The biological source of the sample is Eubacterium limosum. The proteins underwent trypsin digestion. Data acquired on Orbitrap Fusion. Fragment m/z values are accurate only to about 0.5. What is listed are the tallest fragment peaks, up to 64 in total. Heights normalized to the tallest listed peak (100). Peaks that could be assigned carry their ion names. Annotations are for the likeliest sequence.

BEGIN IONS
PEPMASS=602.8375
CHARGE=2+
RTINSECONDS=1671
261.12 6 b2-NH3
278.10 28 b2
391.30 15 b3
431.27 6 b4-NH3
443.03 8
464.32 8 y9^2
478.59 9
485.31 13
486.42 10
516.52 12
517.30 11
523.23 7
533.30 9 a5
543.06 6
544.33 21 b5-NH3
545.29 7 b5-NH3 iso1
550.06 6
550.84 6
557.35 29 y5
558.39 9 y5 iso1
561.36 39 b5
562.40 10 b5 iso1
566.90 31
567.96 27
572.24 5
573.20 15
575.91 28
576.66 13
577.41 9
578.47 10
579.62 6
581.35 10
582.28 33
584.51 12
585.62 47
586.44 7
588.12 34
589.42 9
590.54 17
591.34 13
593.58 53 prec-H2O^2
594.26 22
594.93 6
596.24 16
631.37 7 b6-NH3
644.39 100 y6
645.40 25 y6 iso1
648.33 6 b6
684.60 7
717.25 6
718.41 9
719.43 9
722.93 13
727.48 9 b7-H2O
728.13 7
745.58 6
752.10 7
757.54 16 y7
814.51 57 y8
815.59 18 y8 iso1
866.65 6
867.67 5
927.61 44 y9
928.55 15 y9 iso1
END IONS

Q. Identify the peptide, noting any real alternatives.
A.
1) YNLGISPATIR | 99%

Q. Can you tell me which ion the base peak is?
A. m/z 644.39 is due to y6, that is, the last 6 residues (SPATIR), charge 1+.

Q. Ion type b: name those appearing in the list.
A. b2, b3, b5 and b6.